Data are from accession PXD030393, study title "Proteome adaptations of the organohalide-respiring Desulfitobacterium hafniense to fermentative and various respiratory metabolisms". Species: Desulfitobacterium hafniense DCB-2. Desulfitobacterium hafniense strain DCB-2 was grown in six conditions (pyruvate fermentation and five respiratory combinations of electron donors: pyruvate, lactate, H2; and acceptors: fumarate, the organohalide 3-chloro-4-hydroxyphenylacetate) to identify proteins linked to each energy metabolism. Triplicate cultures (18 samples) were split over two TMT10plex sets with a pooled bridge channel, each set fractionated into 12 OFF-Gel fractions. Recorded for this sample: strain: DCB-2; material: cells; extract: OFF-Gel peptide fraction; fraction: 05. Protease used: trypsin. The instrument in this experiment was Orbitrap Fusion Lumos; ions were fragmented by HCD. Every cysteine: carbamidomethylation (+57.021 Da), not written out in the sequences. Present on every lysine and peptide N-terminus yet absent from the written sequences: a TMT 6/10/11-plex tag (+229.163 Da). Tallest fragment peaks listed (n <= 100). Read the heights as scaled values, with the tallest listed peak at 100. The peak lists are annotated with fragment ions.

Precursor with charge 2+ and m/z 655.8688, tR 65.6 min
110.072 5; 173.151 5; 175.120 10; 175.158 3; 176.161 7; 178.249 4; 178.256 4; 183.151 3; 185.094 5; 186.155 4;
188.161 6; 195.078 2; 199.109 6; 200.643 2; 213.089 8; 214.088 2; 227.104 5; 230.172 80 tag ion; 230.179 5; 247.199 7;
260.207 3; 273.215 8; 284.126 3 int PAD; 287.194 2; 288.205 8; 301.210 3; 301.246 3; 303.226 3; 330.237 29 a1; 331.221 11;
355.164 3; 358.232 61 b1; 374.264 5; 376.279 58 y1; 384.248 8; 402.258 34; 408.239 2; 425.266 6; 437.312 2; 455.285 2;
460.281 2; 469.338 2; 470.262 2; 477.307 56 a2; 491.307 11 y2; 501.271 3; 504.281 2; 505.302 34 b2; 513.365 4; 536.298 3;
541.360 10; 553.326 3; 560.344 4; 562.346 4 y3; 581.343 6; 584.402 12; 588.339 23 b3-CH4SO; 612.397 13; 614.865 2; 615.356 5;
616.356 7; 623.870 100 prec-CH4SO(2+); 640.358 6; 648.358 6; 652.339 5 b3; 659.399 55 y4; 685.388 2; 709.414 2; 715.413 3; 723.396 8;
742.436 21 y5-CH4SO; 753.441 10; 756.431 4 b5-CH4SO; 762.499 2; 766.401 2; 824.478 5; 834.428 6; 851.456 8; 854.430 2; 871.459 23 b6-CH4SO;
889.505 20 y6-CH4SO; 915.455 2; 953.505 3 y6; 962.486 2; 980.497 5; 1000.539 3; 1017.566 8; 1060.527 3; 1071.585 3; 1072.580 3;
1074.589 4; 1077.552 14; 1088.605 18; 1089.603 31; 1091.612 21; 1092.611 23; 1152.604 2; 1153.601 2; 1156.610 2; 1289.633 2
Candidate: QFM(ox)PADK 0.99
Modifications: oxidation on M3
Elemental formula: C53[13C]8H97N11[15N]2O16S
Matched intensity: 55%
Bonds covered: 6 of 6
Protein's organism: Desulfitobacterium hafniense
Neutral mass: 1309.723 Da
Order not fixed by the main ion series: none